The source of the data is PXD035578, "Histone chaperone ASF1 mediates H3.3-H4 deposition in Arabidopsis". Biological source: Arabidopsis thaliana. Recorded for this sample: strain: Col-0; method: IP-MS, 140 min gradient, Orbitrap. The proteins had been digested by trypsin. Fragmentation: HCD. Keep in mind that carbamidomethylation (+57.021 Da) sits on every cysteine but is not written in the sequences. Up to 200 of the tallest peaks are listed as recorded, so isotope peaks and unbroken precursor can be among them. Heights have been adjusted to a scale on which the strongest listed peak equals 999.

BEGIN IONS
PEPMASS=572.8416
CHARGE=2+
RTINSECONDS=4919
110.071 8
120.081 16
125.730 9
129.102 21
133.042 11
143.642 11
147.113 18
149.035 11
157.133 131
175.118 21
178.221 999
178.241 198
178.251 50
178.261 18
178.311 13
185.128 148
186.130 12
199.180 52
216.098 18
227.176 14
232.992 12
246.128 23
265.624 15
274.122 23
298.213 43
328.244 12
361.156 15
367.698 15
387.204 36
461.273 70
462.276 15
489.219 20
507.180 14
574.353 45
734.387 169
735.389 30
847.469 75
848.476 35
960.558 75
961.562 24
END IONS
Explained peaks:
m/z 734.39: y6
m/z 185.13: b2
m/z 157.13: a2
m/z 847.47: y7
m/z 960.56: y8
m/z 461.27: y4
m/z 298.21: b3
m/z 387.20: int. LLC
m/z 848.48: y7 13C
m/z 735.39: y6 13C
m/z 961.56: y8 13C
m/z 129.10: y1-H2O
m/z 147.11: y1
m/z 367.70: y6^2
m/z 462.28: y4 13C
m/z 361.16: int. CIS
m/z 186.13: b2 13C
m/z 133.04: immonium C(cam)
Proposed sequence: AILLCISQVK, high, 99%
Modified residues: only the fixed ones; Chemical formula: C51H93N13O14S; Theoretical neutral mass: 1143.6686 Da; Intensity explained: 37%; Measured neutral mass: 1143.669 Da; Residues whose order the peaks leave open: A1-I2, C5-I6, S7-V9